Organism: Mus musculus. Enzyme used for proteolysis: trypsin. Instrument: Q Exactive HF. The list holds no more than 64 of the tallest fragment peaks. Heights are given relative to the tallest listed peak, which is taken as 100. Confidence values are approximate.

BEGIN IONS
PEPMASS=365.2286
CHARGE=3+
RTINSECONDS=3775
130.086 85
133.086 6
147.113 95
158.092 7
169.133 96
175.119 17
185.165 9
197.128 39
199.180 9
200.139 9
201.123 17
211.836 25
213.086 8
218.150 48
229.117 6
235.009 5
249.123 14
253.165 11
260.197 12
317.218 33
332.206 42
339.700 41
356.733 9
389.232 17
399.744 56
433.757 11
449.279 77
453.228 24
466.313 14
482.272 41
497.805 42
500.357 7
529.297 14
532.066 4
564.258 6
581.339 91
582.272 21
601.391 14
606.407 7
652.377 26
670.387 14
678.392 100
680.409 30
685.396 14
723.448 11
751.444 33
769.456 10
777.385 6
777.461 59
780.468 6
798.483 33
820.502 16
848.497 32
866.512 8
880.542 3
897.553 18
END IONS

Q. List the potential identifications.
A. VPVIRPDVAK
ID confidence: confident

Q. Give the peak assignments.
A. 130.09 y1-NH3 | 147.11 y1 | 169.13 a2 | 197.13 b2 | 200.14 y2-H2O | 201.12 y2-NH3 | 213.09 internal PD | 218.15 y2 | 317.22 y3 | 332.21 y9(3+) | 389.23 b7(2+) | 399.74 y7(2+) | 449.28 y8(2+) | 466.31 internal PVIR | 482.27 internal IRPD | 497.81 y9(2+) | 529.30 y5 | 678.39 internal PVIRPD | 685.40 y6 | 777.46 b7 | 780.47 y7-H2O | 798.48 y7 | 897.55 y8